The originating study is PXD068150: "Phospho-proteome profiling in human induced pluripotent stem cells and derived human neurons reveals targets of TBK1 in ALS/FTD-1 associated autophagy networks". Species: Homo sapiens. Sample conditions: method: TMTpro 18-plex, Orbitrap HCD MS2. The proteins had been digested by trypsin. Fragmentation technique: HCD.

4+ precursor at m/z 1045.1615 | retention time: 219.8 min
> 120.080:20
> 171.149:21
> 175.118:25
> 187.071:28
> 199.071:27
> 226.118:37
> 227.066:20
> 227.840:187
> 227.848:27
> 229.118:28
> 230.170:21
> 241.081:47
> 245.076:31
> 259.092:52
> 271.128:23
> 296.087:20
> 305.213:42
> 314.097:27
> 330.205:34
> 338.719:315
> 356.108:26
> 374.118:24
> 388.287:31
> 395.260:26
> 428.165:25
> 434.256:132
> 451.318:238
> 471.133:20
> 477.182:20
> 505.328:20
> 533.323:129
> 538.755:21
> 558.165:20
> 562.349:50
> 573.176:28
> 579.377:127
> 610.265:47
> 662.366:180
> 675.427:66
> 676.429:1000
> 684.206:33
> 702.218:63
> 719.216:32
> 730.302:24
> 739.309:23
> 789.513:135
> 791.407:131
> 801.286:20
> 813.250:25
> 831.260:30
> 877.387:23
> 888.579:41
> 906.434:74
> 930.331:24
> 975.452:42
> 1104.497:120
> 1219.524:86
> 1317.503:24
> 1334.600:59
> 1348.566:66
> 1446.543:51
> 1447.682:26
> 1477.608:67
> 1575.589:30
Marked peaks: 451.318 is y(1) +K[TMTpro]; 579.377 is y(2) +Q; 676.429 is y(3) +P; 338.719 is y(3)++; 789.513 is y(4) +I; 395.260 is y(4)++; 888.579 is y(5) +V; 434.256 is b(1) +[TMTpro]-E; 533.323 is b(2) +V; 662.366 is b(3) +E; 791.407 is b(4) +E; 906.434 is b(5) +D; 1317.503 is b(8) +S[Phospho]ED; 1446.543 is b(9) +E; 1575.589 is b(10) +E; 562.349 is y(2)-NH3; 330.205 is y(3)-NH3++; 975.452 is b(6)-H3PO4; 1104.497 is b(7)-H3PO4; 1219.524 is b(8)-H3PO4; 1348.566 is b(9)-H3PO4; 1477.608 is b(10)-H3PO4; 505.328 is a(2); 187.071 is GE internal; 226.118 is PQ internal; 227.066 is ED-H2O internal; 229.118 is VE internal; 241.081 is EE-H2O internal; 245.076 is ED internal; 259.092 is EE internal; 356.108 is EED-H2O internal; 374.118 is EED internal; 305.213 is tag ion
Sequence: [TMTpro]-EVEEDS[Phospho]EDEEM[Oxidation]S[Phospho]EDEEDDS[Phospho]SGEEVVIPQK[TMTpro] (35%) / [TMTpro]-EVEEDS[Phospho]EDEEM[Oxidation]S[Phospho]EDEEDDSS[Phospho]GEEVVIPQK[TMTpro] (30%) / [TMTpro]-EVEEDS[Phospho]EDEEM[Oxidation]SEDEEDDS[Phospho]S[Phospho]GEEVVIPQK[TMTpro] (30%)
The doubt is over which residue is modified.
Precursor neutral mass: 4176.617 Da